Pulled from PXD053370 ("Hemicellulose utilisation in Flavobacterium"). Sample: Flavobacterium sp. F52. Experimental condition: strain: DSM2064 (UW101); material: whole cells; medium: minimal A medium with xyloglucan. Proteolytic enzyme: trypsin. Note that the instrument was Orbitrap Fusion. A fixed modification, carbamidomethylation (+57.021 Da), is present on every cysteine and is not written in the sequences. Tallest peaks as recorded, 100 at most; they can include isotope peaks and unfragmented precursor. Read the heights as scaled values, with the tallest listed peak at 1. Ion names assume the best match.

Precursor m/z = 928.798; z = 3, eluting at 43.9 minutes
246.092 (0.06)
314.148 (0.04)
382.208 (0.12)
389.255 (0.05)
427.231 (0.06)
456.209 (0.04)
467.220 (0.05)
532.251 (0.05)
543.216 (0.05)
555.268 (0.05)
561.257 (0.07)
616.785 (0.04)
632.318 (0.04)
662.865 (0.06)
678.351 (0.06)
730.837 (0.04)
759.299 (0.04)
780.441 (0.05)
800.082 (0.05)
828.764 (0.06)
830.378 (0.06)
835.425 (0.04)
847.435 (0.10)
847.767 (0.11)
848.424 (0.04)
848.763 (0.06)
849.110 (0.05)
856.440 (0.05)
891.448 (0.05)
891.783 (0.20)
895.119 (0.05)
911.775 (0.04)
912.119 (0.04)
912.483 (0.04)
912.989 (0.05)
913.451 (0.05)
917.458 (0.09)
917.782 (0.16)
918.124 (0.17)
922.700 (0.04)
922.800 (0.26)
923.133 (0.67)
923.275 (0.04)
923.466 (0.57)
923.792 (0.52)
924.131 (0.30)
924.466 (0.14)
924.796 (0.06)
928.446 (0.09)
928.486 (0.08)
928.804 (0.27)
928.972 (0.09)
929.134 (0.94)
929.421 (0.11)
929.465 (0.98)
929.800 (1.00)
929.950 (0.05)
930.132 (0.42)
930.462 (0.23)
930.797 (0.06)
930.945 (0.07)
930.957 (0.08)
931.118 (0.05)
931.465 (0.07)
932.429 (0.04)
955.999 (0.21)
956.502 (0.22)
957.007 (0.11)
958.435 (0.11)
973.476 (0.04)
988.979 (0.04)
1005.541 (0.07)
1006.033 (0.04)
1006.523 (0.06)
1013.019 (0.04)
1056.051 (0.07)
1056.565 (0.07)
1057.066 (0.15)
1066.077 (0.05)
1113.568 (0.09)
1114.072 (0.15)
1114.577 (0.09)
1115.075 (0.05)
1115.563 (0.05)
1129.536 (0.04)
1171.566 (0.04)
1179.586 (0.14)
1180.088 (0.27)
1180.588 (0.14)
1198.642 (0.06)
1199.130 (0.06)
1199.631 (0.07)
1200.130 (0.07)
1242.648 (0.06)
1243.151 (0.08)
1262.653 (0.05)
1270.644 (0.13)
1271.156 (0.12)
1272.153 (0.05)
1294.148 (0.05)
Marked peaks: 923.13 p-NH3(3+) | 923.47 p-NH3(3+)+i | 1180.09 y20(2+)+i | 928.80 p(3+) | 922.80 p-H2O(3+) | 1179.59 y20(2+) | 1180.59 y20(2+)+2i | 427.23 b4 | 662.87 y11(2+) | 830.38 b8-NH3 | 467.22 b5-NH3 | 389.26 y3 | 730.84 b13(2+) | 1013.02 y17(2+) | 314.15 b3
First choice: QANIGFESTLFHDFNLSVDLFNKK (tentative)